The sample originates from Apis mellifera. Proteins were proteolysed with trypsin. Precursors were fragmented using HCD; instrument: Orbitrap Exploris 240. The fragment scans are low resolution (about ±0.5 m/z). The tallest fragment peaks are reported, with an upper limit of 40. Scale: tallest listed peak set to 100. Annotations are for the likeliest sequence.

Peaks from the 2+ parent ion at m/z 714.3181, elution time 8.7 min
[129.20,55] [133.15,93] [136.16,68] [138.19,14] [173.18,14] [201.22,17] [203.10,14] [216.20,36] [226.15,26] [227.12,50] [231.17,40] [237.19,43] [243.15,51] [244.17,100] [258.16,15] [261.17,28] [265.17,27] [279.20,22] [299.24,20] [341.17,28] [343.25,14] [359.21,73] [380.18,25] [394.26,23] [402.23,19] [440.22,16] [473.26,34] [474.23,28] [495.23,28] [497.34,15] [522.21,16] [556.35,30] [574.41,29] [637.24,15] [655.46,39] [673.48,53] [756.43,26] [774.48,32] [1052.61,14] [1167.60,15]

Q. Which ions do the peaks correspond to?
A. 133.15: y1; 136.16: imm(Y); 216.20: b2; 243.15: y2-H2O; 244.17: y2-NH3; 261.17: y2; 359.21: y3-NH3; 402.23: b4; 473.26: b5; 556.35: b6-H2O; 574.41: b6; 637.24: y5-NH3; 655.46: b7-H2O; 673.48: b7; 756.43: b8-H2O; 774.48: b8; 1052.61: b10; 1167.60: b11

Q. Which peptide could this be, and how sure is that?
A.
1) SKGEATVTYDDQN | very high

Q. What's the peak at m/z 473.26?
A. m/z 473.26 is labelled b5, which refers to the first 5 residues (SKGEA), charge 1+.

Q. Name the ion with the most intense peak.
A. Peak m/z 244.17 -> y2-NH3: the last 2 residues (QN), charge 1+ after loss of ammonia.

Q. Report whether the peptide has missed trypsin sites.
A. 1 found, after K2.

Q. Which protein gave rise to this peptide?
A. RNA-binding protein cabeza isoform X1 (LOC552303, A0A7M7LNX2), residues 224 to 236; the same sequence is also encoded elsewhere (other genes: 1).